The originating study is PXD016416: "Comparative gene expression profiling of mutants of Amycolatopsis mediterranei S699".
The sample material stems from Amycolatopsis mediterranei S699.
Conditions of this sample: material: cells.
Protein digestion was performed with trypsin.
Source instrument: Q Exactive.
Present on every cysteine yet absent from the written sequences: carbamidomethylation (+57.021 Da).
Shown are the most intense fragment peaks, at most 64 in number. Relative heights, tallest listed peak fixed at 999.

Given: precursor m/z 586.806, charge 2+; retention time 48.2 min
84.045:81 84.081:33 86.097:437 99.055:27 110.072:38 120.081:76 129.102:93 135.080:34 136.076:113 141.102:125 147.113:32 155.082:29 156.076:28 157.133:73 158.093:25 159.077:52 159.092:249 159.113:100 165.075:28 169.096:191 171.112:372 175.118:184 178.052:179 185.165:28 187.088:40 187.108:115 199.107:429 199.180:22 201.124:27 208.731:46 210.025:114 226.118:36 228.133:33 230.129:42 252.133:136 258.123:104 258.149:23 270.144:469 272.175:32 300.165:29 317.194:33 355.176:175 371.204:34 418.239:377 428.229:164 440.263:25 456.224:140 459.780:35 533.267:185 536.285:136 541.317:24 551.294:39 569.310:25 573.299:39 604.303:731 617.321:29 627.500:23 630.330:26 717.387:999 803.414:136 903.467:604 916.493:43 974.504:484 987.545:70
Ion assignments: [(86.097, "imm. L/I"), (141.102, "internal PA-CO"), (158.093, "y1-NH3"), (159.092, "imm. W"), (169.096, "internal PA"), (171.112, "a2"), (175.118, "y1"), (199.107, "b2"), (230.129, "internal AW-CO"), (252.133, "b3-H2O"), (258.123, "internal AW"), (270.144, "b3"), (300.165, "y3-NH3"), (317.194, "y3"), (355.176, "internal PAW"), (418.239, "y4"), (428.229, "a4"), (456.224, "b4"), (533.267, "y5"), (536.285, "y10++"), (551.294, "b5-H2O"), (569.310, "b5"), (604.303, "y6"), (717.387, "y7"), (903.467, "y8"), (974.504, "y9")]
Sequence: TPAWLADTAAR
Probability: 99%
Matched intensity: 77%
Protein match: Probable cytosol aminopeptidase (RAM_05400, A0A9R0NRZ9)
Location: 176-186